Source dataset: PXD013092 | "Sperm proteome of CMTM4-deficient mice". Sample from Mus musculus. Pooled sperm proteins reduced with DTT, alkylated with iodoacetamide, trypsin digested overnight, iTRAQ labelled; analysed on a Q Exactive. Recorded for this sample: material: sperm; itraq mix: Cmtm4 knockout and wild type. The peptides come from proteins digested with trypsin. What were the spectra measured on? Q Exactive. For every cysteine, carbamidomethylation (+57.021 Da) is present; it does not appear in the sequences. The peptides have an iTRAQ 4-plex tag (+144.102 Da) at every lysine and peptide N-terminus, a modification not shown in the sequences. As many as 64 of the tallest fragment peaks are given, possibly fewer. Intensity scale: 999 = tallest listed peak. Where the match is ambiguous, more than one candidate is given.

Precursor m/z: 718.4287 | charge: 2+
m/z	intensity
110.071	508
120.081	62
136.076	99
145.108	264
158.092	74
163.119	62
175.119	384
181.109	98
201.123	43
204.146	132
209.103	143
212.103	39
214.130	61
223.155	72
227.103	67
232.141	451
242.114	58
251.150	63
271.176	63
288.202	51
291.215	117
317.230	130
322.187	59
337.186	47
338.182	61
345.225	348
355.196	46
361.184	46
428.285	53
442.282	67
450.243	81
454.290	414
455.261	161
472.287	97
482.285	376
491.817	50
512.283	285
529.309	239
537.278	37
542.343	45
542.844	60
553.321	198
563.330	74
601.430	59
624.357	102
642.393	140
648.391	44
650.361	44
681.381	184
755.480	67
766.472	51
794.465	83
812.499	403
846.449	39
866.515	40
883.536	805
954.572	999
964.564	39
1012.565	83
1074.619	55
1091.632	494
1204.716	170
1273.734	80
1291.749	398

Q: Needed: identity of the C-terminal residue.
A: That is arginine (R).

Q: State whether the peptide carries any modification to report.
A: None.

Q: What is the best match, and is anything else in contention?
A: SLHAAGLLGPSLR (confidence 0.99)

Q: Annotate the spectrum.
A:
175.119 → y1
288.202 → y2
472.287 → y4
529.309 → y5
642.393 → y6
755.480 → y7
812.499 → y8
883.536 → y9
954.572 → y10
1091.632 → y11
1204.716 → y12
232.141 → b1
345.225 → b2
482.285 → b3
553.321 → b4
624.357 → b5
681.381 → b6
794.465 → b7
964.564 → b9
158.092 → y1-NH3
271.176 → y2-NH3
455.261 → y4-NH3
512.283 → y5-NH3
866.515 → y9-NH3
204.146 → a1
317.230 → a2
454.290 → a3
766.472 → a7
181.109 → internal HA-CO
201.123 → internal SL
209.103 → internal HA
223.155 → internal LH-CO
242.114 → internal GPS
251.150 → internal LH
322.187 → internal LHA
355.196 → internal LGPS
110.071 → immonium H
145.108 → intact tag

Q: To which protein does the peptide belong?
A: Espin (Espn, Q9ET47), residues 20 to 32.